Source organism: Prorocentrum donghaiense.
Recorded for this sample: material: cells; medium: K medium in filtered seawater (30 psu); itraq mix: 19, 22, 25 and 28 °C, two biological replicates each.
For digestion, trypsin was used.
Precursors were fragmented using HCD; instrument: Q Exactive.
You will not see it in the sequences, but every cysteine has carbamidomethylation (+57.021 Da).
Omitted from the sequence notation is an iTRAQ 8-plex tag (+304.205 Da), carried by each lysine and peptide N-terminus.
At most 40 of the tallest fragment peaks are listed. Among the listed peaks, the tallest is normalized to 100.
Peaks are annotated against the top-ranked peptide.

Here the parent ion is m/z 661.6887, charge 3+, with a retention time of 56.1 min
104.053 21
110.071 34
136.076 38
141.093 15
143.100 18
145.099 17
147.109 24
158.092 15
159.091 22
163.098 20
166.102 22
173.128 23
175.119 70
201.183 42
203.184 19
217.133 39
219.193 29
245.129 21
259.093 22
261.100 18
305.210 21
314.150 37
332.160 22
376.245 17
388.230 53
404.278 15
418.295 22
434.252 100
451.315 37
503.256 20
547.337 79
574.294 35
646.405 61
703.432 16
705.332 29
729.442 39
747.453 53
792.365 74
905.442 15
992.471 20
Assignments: 175.119 is y1, 388.230 is y3, 503.256 is y4, 574.294 is y5, 705.332 is y6, 792.365 is y7, 905.442 is y8, 992.471 is y9, 434.252 is b1, 547.337 is b2, 646.405 is b3, 747.453 is b4, 158.092 is y1-NH3, 729.442 is b4-H2O, 217.133 is int(PF-CO), 245.129 is int(PF), 314.150 is int(PFS-H2O), 332.160 is int(PFS), 104.053 is Imm-M, 305.210 is whole tag
Candidates:
1. EIVTPFSISMADVNR, very strong, 99%
Modifications: only the fixed ones | Monoisotopic mass: 1982.0450 Da | Mass error: -0.4 ppm | Explained intensity: 64% | Bonds covered: 12 of 14 | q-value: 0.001 | Source protein: PH domain-containing protein (PCOR1329_LOCUS55202, A0ABN9V6T8) | Location: 651-665 | Neutral mass: 1982.044 Da | Order taken from the database: P5-F6, V13-N14